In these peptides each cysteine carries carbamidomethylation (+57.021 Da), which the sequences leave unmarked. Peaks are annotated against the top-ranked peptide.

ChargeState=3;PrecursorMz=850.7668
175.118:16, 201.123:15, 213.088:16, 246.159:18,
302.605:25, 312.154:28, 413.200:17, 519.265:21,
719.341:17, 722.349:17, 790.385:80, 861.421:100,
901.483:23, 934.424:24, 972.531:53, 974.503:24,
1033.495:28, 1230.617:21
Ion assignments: [(175.118, "y1"), (201.123, "int(TV)"), (213.088, "int(PD)"), (246.159, "y2"), (312.154, "int(PDV)"), (519.265, "y4"), (719.341, "y6"), (722.349, "b7"), (790.385, "y7"), (861.421, "y8"), (934.424, "b9"), (974.503, "y9"), (1033.495, "b10")]
Potential peptides:
1. VIDAHDAPDVLTVETLAAAESWAR (90%)
Modifications: none
Monoisotopic mass: 2549.2762 Da
Mass error: +0.9 ppm
Explained intensity: 74%
Bond coverage: 10 of 23
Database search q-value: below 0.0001

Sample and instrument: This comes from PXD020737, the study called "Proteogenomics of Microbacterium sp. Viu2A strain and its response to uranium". The sample analysed here came from Microbacterium sp. The sample: strain: Viu2A. The enzyme used for digestion was trypsin. Acquisition instrument: Q Exactive HF.